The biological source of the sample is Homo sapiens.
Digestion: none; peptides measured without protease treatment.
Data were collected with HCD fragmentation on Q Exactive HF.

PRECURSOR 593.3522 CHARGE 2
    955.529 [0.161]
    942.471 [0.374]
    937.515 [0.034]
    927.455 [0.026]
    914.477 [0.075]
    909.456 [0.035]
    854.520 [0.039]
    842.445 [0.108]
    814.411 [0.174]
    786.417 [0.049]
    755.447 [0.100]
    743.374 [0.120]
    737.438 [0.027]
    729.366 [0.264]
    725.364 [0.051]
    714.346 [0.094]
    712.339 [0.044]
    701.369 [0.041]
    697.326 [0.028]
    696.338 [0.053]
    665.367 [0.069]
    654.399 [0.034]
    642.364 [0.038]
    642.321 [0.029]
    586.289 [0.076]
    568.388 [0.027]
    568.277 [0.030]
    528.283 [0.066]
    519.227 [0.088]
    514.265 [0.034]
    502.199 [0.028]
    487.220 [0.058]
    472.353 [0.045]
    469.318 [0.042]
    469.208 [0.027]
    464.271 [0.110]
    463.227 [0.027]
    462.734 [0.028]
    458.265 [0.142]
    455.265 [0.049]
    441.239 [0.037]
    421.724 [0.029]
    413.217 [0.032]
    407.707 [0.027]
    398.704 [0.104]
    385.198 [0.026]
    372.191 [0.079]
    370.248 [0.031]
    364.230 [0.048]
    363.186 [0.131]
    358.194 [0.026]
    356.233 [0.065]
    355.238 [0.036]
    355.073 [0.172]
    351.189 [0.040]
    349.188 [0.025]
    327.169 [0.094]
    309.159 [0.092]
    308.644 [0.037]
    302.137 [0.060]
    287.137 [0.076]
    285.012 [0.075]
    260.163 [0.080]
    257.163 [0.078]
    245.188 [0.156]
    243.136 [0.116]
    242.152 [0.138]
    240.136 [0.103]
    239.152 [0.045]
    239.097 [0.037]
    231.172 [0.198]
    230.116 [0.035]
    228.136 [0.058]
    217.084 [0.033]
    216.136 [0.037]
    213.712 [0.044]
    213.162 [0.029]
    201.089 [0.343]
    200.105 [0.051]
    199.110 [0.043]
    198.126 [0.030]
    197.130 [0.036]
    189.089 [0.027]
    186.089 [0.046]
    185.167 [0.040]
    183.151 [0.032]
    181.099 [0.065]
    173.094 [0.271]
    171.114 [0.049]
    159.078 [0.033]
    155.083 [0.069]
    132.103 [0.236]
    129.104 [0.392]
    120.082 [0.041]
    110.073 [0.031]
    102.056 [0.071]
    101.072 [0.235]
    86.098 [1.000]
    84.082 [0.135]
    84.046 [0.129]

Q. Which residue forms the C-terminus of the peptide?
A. L/I = leucine or isoleucine.

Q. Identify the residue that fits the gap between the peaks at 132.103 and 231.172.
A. Observed 99.069, residue mass 99.068, matched to valine (V).

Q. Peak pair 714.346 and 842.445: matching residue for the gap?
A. Spacing 128.099 -> lysine (K), residue mass 128.095.

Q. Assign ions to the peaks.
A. y1 +L (132.103), y2 +V (231.172), y4 +KI (472.353), b2 +AE (201.089), b3 +T (302.137), b5 +GQ (487.220), b6 +V (586.289), b7 +Q (714.346), b8 +K (842.445), b8^2 (421.724), b9 +I (955.529), y2-18 (213.162), b5-18 (469.208), b6-18 (568.277), b7-18 (696.338), b7-17 (697.326), b9-18 (937.515), a2 (173.094), internal TGQ (287.137), internal VQK (356.233), internal QKI (370.248), internal GQVQ (413.217), internal VQKI (469.318), immonium E-18 (84.046), immonium K-17 (84.082), immonium L/I (86.098), immonium Q (101.072), immonium E (102.056)

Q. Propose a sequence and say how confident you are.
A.
* AETGQVQKIVL (confidence 99%)

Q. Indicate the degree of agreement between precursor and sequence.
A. Calculated m/z 593.3455 implies an error of +11.3 ppm.